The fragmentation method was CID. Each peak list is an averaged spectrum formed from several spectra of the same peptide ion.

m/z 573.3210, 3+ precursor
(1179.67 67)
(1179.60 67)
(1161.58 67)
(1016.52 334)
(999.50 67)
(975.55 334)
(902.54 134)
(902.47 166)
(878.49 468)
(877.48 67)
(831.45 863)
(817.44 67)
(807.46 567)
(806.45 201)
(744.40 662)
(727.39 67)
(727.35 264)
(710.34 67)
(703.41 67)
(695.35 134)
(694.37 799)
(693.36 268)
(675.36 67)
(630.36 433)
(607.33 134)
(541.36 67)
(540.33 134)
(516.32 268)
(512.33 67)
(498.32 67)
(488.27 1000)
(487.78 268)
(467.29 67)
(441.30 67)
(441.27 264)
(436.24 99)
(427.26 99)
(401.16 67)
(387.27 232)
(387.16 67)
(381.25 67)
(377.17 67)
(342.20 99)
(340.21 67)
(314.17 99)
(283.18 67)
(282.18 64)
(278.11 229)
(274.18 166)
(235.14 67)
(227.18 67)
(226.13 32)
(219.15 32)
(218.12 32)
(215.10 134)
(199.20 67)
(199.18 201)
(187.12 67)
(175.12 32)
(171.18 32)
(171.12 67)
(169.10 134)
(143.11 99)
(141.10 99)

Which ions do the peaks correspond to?
y1 +R 175.12
y2 +V 274.18
y3 +L 387.27
y4 +E 516.32
y5 +N 630.36
y6 +N 744.40
y7 +S 831.45
y8 +A 902.47
b2 +IL 227.18
b3 +D 342.20
b4 +V 441.27
b5 +V 540.33
b6 +Y 703.41
y4-H2O 498.32
y6-NH3 727.35
y10-NH3 1161.58
a2 199.18
internal DVV 314.17
internal ASNN 387.16
internal LDVV 427.26

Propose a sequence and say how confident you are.
ILDVVYIASNNELVR - 99%